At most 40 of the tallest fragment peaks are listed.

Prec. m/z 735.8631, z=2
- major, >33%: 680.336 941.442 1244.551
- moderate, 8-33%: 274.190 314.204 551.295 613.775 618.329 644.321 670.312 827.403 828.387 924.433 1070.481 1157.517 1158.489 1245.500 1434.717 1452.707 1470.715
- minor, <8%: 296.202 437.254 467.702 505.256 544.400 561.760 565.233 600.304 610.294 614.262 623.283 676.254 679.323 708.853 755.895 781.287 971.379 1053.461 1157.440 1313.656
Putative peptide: LISSENFENYVR - 0.99
Mods: none
Calculated mass: 1469.7151 Da
Share of listed intensity explained: 70%
Observed mass: 1469.712 Da
Order not shown by the fragments: V11-R12
Fragment matches:
* 274.19 = y(2)
* 296.20 = b(3)-H2O
* 314.20 = b(3)
* 437.25 = y(3)
* 551.30 = y(4)
* 613.78 = y(10)-H2O 2+
* 614.26 = y(10)-NH3 2+
* 644.32 = b(6)
* 670.31 = y(11)-H2O 2+
* 679.32 = y(11) 2+
* 680.34 = y(5)
* 827.40 = y(6)
* 924.43 = y(7)-NH3
* 941.44 = y(7)
* 1053.46 = y(8)-NH3
* 1070.48 = y(8)
* 1157.52 = y(9)
* 1244.55 = y(10)
* 1470.72 = precursor

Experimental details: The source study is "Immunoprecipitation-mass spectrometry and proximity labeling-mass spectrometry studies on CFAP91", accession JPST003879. Organism of origin: Mus musculus. Sample conditions: method: nanoLC-MS/MS, timsTOF Pro. The proteins underwent trypsin digestion.